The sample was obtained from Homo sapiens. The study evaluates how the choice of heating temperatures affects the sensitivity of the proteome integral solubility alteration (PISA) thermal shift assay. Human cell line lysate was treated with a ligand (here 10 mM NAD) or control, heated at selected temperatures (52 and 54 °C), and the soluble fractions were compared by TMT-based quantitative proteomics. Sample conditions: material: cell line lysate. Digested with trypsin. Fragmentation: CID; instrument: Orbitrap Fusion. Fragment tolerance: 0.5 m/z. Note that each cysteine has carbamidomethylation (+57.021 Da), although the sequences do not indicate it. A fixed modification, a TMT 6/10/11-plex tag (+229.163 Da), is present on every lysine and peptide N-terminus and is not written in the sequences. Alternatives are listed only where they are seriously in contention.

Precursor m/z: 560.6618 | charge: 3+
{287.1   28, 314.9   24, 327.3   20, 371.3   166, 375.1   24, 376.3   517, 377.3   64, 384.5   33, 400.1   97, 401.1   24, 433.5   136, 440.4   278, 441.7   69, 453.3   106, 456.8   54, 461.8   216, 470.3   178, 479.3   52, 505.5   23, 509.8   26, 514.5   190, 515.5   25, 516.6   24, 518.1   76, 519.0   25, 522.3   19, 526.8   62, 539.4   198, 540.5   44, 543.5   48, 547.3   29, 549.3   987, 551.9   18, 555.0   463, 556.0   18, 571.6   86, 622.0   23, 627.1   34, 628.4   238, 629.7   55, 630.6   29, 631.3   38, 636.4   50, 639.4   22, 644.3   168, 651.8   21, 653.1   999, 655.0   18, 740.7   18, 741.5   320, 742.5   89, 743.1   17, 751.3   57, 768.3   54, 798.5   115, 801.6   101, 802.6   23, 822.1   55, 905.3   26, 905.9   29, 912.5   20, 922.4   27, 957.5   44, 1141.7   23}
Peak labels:
376.3: y1 +K
539.4: y2 +Y
441.7: y5^2+ +NDN
470.3: y6^2+ +G
526.8: y7^2+ +L
628.4: b4
741.5: b5 +L
371.3: b5^2+
798.5: b6 +G
400.1: b6^2+
912.5: b7 +N
456.8: b7^2+
514.5: b8^2+ +D
1141.7: b9 +N
571.6: b9^2+
653.1: b10^2+ +Y
636.4: y3-17
644.3: b10-18^2+ or b10-17^2+
555.0: parent-18^3+
377.3: y1 iso1
540.5: y2 iso1
742.5: b5 iso1
Leading candidate: LTALLGNDNYK
Reliability: very high
Modified residues: only the fixed ones | Elemental formula: C70[13C]8H128N16[15N]2O22 | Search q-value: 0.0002 | Source protein: Kinesin-associated protein 3 (KIFAP3, Q92845) | Protein positions: 390-400 | Protein's organism: Homo sapiens | Observed mass: 1678.964 Da | Residues whose order the peaks leave open: L1-L4